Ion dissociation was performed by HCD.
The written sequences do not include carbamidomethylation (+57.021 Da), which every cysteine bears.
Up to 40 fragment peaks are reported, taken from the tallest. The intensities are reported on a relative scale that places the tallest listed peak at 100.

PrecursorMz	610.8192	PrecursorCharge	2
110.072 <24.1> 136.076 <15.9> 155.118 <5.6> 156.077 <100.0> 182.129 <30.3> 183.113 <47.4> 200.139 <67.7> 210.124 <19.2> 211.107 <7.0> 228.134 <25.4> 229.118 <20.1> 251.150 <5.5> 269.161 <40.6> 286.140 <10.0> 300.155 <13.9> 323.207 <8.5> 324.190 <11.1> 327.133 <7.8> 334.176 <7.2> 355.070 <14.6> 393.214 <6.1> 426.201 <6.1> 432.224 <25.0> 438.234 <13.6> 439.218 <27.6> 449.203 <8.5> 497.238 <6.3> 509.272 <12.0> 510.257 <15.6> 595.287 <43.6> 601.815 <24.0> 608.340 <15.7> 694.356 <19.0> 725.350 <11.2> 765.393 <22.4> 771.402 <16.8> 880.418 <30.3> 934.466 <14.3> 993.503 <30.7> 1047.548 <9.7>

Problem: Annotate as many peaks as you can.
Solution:
ion	m/z
Imm-H	110.07
Imm-Y	136.08
y1+	156.08
a2+	200.14
b2-H2O+	210.12
b2-NH3+	211.11
b2+	228.13
internal-LD	229.12
y2-H2O+	251.15
y2+	269.16
internal-DAV	286.14
internal-LDA	300.16
b3-H2O+	323.21
b3-NH3+	324.19
internal-YY	327.13
internal-AVY	334.18
internal-VYY	426.20
y3+	432.22
b4-H2O+	438.23
b4-NH3+	439.22
internal-DAVY	449.20
internal-AVYY	497.24
b5-H2O+	509.27
b5-NH3+	510.26
y4+	595.29
parent-H2O++	601.82
b6-H2O+	608.34
y5+	694.36
y6+	765.39
b7-H2O+	771.40
y7+	880.42
b8-H2O+	934.47
y8+	993.50
b9-H2O+	1047.55

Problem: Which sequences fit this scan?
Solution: QVLDAVYYLH
Estimated probability: 0.99
Alternative assignments: nothing close

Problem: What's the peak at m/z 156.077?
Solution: The annotation at m/z 156.077 is y1+, which stands for the last residue (H), charge 1+.